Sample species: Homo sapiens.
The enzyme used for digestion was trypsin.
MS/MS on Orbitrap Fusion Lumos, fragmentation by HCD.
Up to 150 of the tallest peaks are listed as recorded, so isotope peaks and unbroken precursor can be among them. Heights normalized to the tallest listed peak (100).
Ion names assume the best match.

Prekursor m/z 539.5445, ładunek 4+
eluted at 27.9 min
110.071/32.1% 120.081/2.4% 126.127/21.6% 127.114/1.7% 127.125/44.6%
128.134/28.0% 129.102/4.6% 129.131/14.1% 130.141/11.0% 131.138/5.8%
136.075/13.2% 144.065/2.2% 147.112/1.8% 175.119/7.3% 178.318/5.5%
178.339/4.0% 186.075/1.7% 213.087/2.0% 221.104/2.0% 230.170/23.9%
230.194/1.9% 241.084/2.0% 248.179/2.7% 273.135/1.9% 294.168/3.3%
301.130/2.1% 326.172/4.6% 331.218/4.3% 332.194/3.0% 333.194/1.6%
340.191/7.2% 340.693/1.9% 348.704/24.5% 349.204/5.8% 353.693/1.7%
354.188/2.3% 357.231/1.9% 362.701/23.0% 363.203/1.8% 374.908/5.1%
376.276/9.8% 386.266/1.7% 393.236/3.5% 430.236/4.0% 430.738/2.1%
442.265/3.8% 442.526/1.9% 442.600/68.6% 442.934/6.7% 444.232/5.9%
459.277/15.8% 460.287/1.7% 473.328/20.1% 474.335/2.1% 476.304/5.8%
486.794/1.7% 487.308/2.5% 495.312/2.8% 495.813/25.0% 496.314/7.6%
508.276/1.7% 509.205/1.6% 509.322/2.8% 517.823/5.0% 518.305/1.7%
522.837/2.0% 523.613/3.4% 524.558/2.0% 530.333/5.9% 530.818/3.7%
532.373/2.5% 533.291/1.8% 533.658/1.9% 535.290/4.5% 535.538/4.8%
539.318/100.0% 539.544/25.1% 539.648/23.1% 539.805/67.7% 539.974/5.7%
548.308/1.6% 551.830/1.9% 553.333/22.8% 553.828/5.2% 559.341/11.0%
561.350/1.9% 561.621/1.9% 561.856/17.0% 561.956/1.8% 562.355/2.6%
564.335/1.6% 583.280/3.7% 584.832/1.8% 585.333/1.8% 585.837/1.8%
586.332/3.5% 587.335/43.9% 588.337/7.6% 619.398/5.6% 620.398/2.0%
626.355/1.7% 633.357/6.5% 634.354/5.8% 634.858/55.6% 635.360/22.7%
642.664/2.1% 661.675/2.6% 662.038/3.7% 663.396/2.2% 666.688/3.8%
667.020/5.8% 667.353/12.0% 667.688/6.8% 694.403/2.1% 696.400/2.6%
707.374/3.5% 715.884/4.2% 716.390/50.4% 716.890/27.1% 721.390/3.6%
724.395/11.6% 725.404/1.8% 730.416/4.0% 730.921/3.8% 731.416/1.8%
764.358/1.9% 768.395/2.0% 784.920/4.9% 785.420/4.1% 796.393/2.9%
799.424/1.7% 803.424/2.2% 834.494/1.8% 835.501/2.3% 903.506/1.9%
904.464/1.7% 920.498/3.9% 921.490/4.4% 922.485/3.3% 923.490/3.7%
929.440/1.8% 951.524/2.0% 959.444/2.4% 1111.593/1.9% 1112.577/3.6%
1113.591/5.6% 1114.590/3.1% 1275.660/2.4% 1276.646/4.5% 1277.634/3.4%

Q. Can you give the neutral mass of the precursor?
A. The calculation (m/z − 1.00728) × 4 returns 2154.149 Da.

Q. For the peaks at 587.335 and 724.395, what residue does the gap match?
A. The observed gap, 137.060, agrees with the residue mass of histidine (H), 137.059.

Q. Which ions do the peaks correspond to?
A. 376.276 -> y1 +K[TMT6plex], 473.328 -> y2 +P, 633.357 -> y3 +C[Carbamidomethyl], 495.813 -> y4^2 +K[TMT6plex], 634.858 -> y6^2 +YD, 716.390 -> y7^2 +Y, 784.920 -> y8^2 +H, 523.613 -> y8^3, 331.218 -> b1 +[TMT6plex]-T, 459.277 -> b2 +Q, 587.335 -> b3 +Q, 724.395 -> b4 +H, 362.701 -> b4^2, 444.232 -> b5^2 +Y, 583.280 -> b7^2 +YD, 508.276 -> b8^3 +K[TMT6plex], 561.621 -> b9^3 +C[Carbamidomethyl], 904.464 -> y10-17^2, 707.374 -> b4-17, 353.693 -> b4-18^2, 354.188 -> b4-17^2, 559.341 -> a3, 696.400 -> a4, 535.290 -> p-17^4, 539.544 -> p^4, 273.135 -> internal-HY-28, 301.130 -> internal-HY, 796.393 -> internal-YDK[TMT6plex]C[Carbamidomethyl], 799.424 -> internal-YYDK[TMT6plex], 110.071 -> imm. H, 136.075 -> imm. Y, 230.170 -> whole tag, 126.127 -> tag reporter, 127.125 -> tag reporter, 128.134 -> tag reporter, 129.131 -> tag reporter, 130.141 -> tag reporter, 131.138 -> tag reporter, 363.203 -> b4^2 isotope, 474.335 -> y2 isotope, 496.314 -> y4^2 isotope, 535.538 -> p-17^4 isotope, 561.956 -> b9^3 isotope, 588.337 -> b3 isotope, 635.360 -> y6^2 isotope, 716.890 -> y7^2 isotope, 725.404 -> b4 isotope, 785.420 -> y8^2 isotope

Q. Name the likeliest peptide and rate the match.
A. [TMT6plex]-TQQHYYDK[TMT6plex]C[Carbamidomethyl]PK[TMT6plex] (99%)

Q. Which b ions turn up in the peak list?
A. b1, b2, b3, b4, b5, b7, b8 and b9.